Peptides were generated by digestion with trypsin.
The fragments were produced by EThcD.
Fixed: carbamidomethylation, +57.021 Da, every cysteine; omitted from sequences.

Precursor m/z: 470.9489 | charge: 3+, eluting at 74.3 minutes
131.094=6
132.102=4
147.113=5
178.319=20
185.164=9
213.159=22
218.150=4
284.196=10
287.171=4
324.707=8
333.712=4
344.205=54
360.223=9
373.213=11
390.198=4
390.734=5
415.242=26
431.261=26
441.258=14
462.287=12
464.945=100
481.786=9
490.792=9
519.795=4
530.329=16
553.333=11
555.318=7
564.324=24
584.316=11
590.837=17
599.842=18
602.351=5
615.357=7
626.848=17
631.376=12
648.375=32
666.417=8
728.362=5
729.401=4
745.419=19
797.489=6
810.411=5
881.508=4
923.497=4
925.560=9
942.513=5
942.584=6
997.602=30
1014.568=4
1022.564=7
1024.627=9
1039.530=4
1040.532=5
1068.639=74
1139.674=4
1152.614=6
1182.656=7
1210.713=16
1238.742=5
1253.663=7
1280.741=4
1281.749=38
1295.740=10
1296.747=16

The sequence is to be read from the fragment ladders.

The precursor at m/z 470.9489 with charge 3+ has a neutral mass of 1409.825 Da.

Take water plus a proton (19.018) as the start and read the y series from the C-terminus:
y1 147.113: +128.095 = K
y2 218.150: +71.037 = A
y4 360.223: +142.073 = maybe A + A
y5 431.261: +71.038 = A
y6 530.329: +99.068 = V
y7 631.376: +101.047 = T
y8 745.419: +114.043 = N
Difference between MH+ and the last y ion: 665.41 = a gap of unknown composition

Beginning at a proton (1.007), read the b ions from the N-terminus:
b2 213.159: +212.152 = maybe L/I + V; order not shown
b3 284.196: +71.037 = A
b? 553.333: +269.137 = a gap of unknown composition
b? 666.417: +113.084 = L/I
b? 881.508: +215.091 = maybe N + T, or Q + S; order not shown

The steps fix [212.152]A[269.137]LNTVA[142.073]AK, where a mass stands for residues that they leave open. I and L are not distinguished.

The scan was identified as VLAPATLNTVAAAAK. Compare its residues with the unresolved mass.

212.152: VL, 212.152 by calculation
269.137: PAT, 269.138 by calculation
142.073: AA, 142.074 by calculation
The peptide's calculated mass is 1409.824 Da.

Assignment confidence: almost certain
Fragment matches: 131.094 = z1; 147.113 = y1; 185.164 = a2; 213.159 = b2; 218.150 = y2; 284.196 = b3; 344.205 = z4; 360.223 = y4; 373.213 = y8++; 415.242 = z5; 431.261 = y5; 464.945 = parent-H2O+++; 530.329 = y6; 553.333 = b6; 555.318 = y12-H2O++; 564.324 = y12++; 590.837 = y13-H2O++; 599.842 = y13++; 615.357 = z7; 631.376 = y7; 648.375 = z14++; 666.417 = b7; 729.401 = z8; 745.419 = y8; 797.489 = c8; 881.508 = b9; 997.602 = c10; 1014.568 = z11; 1068.639 = c11; 1139.674 = c12; 1182.656 = z13; 1210.713 = c13; 1280.741 = c14-H; 1281.749 = c14; 1295.740 = z14; 1296.747 = z14+H